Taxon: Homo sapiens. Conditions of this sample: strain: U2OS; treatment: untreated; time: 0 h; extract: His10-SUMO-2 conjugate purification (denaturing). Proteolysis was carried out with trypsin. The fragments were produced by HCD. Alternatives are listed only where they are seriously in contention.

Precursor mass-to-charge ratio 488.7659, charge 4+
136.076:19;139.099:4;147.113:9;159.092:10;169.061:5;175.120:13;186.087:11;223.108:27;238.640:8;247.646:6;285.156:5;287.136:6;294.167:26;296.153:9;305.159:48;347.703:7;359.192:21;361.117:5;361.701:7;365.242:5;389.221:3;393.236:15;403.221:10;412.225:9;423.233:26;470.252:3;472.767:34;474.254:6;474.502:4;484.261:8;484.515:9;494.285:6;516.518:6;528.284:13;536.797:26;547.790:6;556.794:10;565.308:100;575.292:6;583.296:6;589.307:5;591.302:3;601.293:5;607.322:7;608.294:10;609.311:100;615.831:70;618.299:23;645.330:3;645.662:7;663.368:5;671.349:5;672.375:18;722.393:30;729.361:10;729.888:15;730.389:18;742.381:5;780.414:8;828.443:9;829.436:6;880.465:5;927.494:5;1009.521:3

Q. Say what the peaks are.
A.
175.120	y(1)
423.233	y(7) 2+
472.767	y(8) 2+
536.797	y(9) 2+
565.308	y(10) 2+
615.831	y(11) 2+
672.375	y(12) 2+
729.888	y(13) 2+
780.414	y(14) 2+
294.167	b(2)
393.236	b(3)
494.285	b(4)
247.646	b(4) 2+
609.311	b(5)
305.159	b(5) 2+
722.393	b(6)
361.701	b(6) 2+
412.225	b(7) 2+
880.465	b(8)
729.361	y(6)-NH3
927.494	y(8)-NH3
528.284	y(9)-NH3 2+
556.794	y(10)-NH3 2+
607.322	y(11)-NH3 2+
663.368	y(12)-H2O 2+
238.640	b(4)-H2O 2+
591.302	b(5)-H2O
296.153	b(5)-H2O 2+
403.221	b(7)-H2O 2+
365.242	a(3)
484.261	precursor-H2O 4+
484.515	precursor-NH3 4+
186.087	internal GQ
285.156	internal GQV
287.136	internal TGQ
730.389	y(13) 2+ isotope

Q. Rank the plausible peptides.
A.
1. RHVTDLTGQVVQEGTRR | confident, 99%

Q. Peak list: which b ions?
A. b2, b3, b4, b5, b6, b7 and b8.

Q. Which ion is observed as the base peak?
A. The ion b(5) accounts for m/z 609.311: the first 5 residues (RHVTD), charge 1+.

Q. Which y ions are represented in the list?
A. y1, y7, y8, y9, y10, y11, y12, y13 and y14.